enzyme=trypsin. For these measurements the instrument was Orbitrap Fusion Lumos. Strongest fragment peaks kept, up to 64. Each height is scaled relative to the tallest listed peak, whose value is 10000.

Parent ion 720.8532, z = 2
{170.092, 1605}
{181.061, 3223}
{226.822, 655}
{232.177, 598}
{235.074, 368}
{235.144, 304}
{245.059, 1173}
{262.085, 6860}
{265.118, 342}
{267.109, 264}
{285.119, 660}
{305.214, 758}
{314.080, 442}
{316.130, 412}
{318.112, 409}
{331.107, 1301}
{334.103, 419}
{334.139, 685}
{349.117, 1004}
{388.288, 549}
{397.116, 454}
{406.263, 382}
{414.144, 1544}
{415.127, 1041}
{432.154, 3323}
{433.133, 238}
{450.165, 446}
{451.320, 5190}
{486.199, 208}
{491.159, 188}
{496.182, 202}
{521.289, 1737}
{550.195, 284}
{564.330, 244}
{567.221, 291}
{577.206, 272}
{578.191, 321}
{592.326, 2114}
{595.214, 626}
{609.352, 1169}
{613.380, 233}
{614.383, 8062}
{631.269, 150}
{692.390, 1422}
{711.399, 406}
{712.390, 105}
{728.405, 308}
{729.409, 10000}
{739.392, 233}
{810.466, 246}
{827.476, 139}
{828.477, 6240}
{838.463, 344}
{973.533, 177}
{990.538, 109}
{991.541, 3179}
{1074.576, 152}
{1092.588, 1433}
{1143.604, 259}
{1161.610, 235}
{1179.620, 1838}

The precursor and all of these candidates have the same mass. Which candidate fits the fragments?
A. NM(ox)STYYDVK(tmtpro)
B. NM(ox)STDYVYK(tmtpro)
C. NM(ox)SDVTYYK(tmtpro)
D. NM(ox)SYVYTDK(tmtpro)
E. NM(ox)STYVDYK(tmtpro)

Result: E, NM(ox)STYVDYK(tmtpro). For the b and y ions, the match counts are 8 for A, 8 for B, 6 for C, 5 for D and 10 for E.

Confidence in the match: very high
Peaks accounted for: 729.409 is y_3, 614.383 is y_2, 262.085 is b_2, 828.477 is y_4, 451.320 is y_1, 432.154 is b_4-H2O, 991.541 is y_5, 1179.620 is y_7, 1092.588 is y_6, 331.107 is b_3-H2O, 245.059 is b_2-NH3, 349.117 is b_3, 305.214 is intact tag, 285.119 is b_3-CH4SO, 595.214 is b_5-H2O, 450.165 is b_4, 711.399 is y_3-H2O, 235.074 is M(ox)S internal, 265.118 is TY internal, 810.466 is y_4-H2O, 433.133 is b_4-NH3, 1161.610 is y_7-H2O, 973.533 is y_5-H2O, 1074.576 is y_6-H2O, 712.390 is y_3-NH3